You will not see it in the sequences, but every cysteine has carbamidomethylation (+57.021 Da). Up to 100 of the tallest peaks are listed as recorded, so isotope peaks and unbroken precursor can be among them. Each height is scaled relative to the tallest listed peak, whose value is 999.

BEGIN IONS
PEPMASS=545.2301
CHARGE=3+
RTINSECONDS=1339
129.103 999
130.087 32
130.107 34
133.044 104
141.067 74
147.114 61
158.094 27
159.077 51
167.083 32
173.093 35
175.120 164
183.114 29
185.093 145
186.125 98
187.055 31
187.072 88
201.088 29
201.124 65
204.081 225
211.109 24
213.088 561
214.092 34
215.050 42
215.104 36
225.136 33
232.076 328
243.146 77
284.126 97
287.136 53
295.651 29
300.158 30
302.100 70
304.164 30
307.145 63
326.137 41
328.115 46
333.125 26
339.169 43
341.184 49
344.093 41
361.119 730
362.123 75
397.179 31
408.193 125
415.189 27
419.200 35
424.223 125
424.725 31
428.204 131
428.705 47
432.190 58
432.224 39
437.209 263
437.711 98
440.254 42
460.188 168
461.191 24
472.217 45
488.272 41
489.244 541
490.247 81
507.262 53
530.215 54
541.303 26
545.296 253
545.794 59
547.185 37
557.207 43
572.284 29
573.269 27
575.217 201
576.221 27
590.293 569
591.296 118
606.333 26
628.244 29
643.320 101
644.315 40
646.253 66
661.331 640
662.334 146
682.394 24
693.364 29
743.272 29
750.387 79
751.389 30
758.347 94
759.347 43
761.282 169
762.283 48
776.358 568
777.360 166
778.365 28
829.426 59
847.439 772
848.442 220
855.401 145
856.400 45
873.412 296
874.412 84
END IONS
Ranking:
- CAEVDADPDATGQER (0.99)
PTMs: only the fixed ones | Chemical formula: C63H100N20O29S | Calculated monoisotopic mass: 1632.6686 Da | Precursor mass error: -0.1 ppm | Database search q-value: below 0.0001
Identified fragments: a1 133.044; internal TG-H2O 141.067; y1-NH3 158.094; internal TG 159.077; internal AT 173.093; y1 175.120; internal DP-CO 185.093; internal DA 187.072; internal AE 201.088; a2 204.081; internal DP 213.088; internal DP M+1 214.092; internal VD 215.104; b2 232.076; internal ADP 284.126; y2-NH3 287.136; y5++ 295.651; internal AEV 300.158; internal DAD 302.100; y2 304.164; internal DPD 328.115; a3 333.125; b3 361.119; b3 M+1 362.123; y8-H2O++ 428.204; y8-H2O++ M+1 428.705; y3 432.224; y8++ 437.209; y8++ M+1 437.711; b4 460.188; b4 M+1 461.191; y4-NH3 472.217; y4 489.244; y4 M+1 490.247; b5-H2O 557.207; y5-H2O 572.284; y5-NH3 573.269; b5 575.217; b5 M+1 576.221; y5 590.293; y5 M+1 591.296; b6-H2O 628.244; y6-H2O 643.320; b6 646.253; y6 661.331; y6 M+1 662.334; b7-H2O 743.272; y7-H2O 758.347; y7-H2O M+1 759.347; b7 761.282; b7 M+1 762.283; y7 776.358; y7 M+1 777.360; y7 M+2 778.365; y8-H2O 855.401; y8-H2O M+1 856.400; y8 873.412; y8 M+1 874.412

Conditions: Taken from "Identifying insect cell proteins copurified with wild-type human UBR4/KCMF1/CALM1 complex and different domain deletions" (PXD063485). Origin (species): Trichoplusia ni. Digestion of the proteins employed trypsin. The peptide ions were fragmented by HCD; the mass spectrometer was Orbitrap Exploris 480.